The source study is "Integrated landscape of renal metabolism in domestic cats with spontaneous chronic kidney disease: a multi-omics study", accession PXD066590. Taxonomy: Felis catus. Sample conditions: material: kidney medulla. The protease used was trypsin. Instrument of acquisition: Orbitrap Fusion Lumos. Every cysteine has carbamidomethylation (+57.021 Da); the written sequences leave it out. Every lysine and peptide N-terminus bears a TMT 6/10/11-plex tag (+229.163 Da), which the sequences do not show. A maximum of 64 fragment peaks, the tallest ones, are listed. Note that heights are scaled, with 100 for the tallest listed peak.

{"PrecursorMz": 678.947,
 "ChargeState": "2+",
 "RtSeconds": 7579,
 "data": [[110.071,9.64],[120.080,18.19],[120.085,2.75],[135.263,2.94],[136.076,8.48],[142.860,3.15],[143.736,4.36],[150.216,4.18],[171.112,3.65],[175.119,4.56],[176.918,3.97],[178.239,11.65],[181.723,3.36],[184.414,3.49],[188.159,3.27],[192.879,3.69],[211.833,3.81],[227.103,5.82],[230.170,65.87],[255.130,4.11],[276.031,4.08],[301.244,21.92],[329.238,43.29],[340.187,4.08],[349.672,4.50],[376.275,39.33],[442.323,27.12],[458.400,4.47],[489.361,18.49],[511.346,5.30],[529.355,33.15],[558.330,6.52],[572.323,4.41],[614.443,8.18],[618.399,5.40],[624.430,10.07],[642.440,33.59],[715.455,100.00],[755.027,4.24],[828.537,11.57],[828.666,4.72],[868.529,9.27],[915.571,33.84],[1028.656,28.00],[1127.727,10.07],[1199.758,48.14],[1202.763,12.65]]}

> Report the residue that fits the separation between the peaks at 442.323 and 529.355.
The match is serine (S): gap 87.032, residue mass 87.032.

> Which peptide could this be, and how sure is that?
1) VISLPELK | secure, 99%

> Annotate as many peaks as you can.
ion	m/z
internal-PE	227.103
tag ion	230.170
a1	301.244
b1	329.238
internal-LPE	340.187
y1	376.275
b2	442.323
y2	489.361
b3-H2O	511.346
b3	529.355
a4	614.443
y3	618.399
b4-H2O	624.430
b4	642.440
y4	715.455
y5	828.537
b6	868.529
y6	915.571
y7	1028.656

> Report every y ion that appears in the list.
y1, y2, y3, y4, y5, y6 and y7.

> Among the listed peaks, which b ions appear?
b1, b2, b3, b4 and b6.